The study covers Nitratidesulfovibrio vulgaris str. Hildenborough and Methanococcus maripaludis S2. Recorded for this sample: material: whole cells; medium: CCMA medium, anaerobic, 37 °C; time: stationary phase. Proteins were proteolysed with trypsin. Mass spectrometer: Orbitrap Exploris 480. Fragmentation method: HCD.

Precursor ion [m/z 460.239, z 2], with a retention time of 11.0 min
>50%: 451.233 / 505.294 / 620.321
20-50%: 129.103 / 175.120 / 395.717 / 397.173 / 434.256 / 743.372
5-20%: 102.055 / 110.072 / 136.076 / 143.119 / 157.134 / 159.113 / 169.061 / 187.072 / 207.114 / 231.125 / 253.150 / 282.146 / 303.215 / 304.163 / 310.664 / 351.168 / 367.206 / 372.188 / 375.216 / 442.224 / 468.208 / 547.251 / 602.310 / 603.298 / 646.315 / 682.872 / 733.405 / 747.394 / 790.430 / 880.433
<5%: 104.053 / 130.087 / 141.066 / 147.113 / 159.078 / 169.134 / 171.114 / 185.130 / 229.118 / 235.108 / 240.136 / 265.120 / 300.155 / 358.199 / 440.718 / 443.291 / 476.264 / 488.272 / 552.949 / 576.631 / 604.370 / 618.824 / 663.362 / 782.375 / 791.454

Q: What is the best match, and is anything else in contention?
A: EGLDAMKR [0.99]

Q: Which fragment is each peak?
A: 102.055 (a1) | 104.053 (imm. M) | 143.119 (GL-CO internal) | 159.078 (a2) | 169.061 (b2-H2O) | 171.114 (GL internal) | 175.120 (y1) | 187.072 (b2) | 229.118 (LD internal) | 253.150 (y4²⁺) | 282.146 (b3-H2O) | 300.155 (b3) | 303.215 (y2) | 310.664 (y5²⁺) | 358.199 (y6-H2O²⁺) | 367.206 (y6²⁺) | 395.717 (y7²⁺) | 397.173 (b4-H2O) | 434.256 (y3) | 451.233 (precursor-H2O²⁺) | 468.208 (b5-H2O) | 488.272 (y4-NH3) | 505.294 (y4) | 602.310 (y5-H2O) | 603.298 (y5-NH3) | 620.321 (y5) | 733.405 (y6) | 790.430 (y7)
Likely also present: IAYEKLDKHPVNEER, 4+, precursor 461.00. Ions: 185.130 (b2) | 304.163 (y2) | 547.251 (y4) | 646.315 (y5) | 743.372 (y6) | 880.433 (y7)